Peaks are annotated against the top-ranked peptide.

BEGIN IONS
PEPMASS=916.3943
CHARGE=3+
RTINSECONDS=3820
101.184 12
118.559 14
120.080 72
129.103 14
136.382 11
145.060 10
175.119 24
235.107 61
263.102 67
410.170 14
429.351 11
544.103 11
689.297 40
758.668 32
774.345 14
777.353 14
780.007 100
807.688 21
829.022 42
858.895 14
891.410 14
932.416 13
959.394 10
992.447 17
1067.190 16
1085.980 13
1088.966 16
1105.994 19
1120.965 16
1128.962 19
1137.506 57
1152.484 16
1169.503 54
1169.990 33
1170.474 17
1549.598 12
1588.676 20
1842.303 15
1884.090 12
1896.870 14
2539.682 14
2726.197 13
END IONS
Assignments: 175.119: y1 | 777.353: y6 | 891.410: y7 | 992.447: y8 | 1152.484: y9 | 689.297: y11^2 | 1588.676: y13 | 858.895: y14^2 | 932.416: y15^2 | 1120.965: y18^2 | 1169.503: y19^2 | 780.007: y19^3 | 829.022: y20^3 | 263.102: b2 | 410.170: b3 | 1137.506: y19-CH4SO^2 | 235.107: a2 | 120.080: imm F
Likeliest peptide: DFFPTM[Oxidation]EM[Oxidation]KPNPQC[Carbamidomethyl]TNNSC[Carbamidomethyl]LQR
P(correct): 0.99
Mods: oxidation on M6, oxidation on M8, carbamidomethylation on C14 and carbamidomethylation on C19 | Chemical formula: C113H175N33O39S4 | Mass error: +0.1 ppm | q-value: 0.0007 | Order taken from the database: D1-F2, T5-E7, P10-N11, P12-Q13, N17-Q21

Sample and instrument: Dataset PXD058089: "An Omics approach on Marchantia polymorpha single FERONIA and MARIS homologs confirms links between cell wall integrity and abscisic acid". The sample was obtained from Marchantia polymorpha. Conditions of this sample: run type: fraction series; material: thallus with rhizoids; pooled conditions: Tak-1, Tak-2, Mpfer-1, Mpmri-1; extract: strong cation exchange fractionation; fraction: SCX fraction 7. Protease: trypsin. Instrument = Q Exactive Plus; fragmentation = HCD.